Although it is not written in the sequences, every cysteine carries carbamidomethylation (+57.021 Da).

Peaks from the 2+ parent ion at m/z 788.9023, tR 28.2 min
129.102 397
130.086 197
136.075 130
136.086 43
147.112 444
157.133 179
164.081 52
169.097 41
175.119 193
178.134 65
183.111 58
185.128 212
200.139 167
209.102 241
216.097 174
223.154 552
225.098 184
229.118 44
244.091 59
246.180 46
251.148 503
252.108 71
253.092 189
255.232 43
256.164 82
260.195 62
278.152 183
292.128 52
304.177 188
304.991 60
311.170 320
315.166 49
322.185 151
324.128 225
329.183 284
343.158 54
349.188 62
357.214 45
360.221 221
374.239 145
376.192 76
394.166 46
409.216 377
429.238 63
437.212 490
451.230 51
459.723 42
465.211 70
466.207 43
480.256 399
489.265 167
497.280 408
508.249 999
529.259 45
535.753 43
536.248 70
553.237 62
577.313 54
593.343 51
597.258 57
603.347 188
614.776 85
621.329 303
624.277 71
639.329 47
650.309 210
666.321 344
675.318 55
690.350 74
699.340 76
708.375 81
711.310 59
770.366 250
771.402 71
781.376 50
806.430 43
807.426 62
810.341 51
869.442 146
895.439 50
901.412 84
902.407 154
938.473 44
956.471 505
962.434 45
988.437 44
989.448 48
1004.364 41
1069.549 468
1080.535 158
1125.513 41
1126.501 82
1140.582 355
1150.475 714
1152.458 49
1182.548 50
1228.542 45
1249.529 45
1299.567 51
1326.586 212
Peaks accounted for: 147.112 is y1 +K, 246.180 is y2 +V, 360.221 is y3 +N, 497.280 is y4 +H, 699.340 is y6 +SD, 770.366 is y7 +A, 869.442 is y8 +V, 956.471 is y9 +S, 1069.549 is y10 +I, 1140.582 is y11 +A, 639.329 is y12^2+ +H, 185.128 is b2 +AL, 437.212 is b4 +DH, 508.249 is b5 +A, 621.329 is b6 +I, 708.375 is b7 +S, 807.426 is b8 +V, 1080.535 is b11 +ASD, 666.321 is b13^2+ +HN, 129.102 is y1-H2O, 130.086 is y1-NH3, 480.256 is y4-NH3, 938.473 is y9-H2O, 690.350 is b7-H2O, 157.133 is a2, 409.216 is a4, 209.102 is internal HA, 225.098 is internal DH-CO, 229.118 is internal LD, 252.108 is internal HN, 253.092 is internal DH, 324.128 is internal DHA
Candidate sequences:
1) ALDHAISVASDHNVK: 99%
Modifications: none | Monoisotopic mass: 1575.8005 Da | Precursor mass error: -6.6 ppm | From protein: PAX3- and PAX7-binding protein 1 (Paxbp1, P58501) | Residues: 896-910 | Species: Mus musculus | Precursor neutral mass: 1575.790 Da | Order not fixed by the main ion series: A1-L2, S10-D11
Apparently also in the isolation window: HLAEHSPYYEAMK (2+, m/z 788.36): 251.148 is b2, 278.152 is y2, 322.185 is b3, 349.188 is y3, 451.230 is b4, 675.318 is b6, 901.412 is y7, 988.437 is y8

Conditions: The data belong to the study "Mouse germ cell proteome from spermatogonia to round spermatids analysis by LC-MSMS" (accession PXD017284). Source species: Mus musculus. Recorded for this sample: material: male germ cells; fraction: fraction 1. The protein sample was treated with trypsin for digestion. MS/MS on Q Exactive HF, fragmentation by HCD.